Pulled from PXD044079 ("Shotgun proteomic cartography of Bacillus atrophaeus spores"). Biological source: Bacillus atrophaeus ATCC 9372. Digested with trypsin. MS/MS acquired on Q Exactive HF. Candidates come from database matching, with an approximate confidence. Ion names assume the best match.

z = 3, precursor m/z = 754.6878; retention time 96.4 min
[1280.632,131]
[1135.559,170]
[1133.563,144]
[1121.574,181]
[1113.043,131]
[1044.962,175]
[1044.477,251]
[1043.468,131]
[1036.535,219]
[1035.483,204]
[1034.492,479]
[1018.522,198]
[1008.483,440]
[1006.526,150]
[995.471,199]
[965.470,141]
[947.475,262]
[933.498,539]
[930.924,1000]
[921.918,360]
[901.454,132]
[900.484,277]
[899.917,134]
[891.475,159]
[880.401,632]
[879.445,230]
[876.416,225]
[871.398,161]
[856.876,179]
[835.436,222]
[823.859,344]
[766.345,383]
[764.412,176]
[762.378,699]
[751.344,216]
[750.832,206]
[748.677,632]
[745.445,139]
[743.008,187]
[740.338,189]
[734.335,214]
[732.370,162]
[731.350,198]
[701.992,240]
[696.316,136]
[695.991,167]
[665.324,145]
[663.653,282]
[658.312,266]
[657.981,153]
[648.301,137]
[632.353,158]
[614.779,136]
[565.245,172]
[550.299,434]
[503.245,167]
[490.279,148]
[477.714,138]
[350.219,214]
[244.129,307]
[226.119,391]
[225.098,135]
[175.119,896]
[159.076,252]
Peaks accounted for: no ion series assigned
Proposed peptides: not identified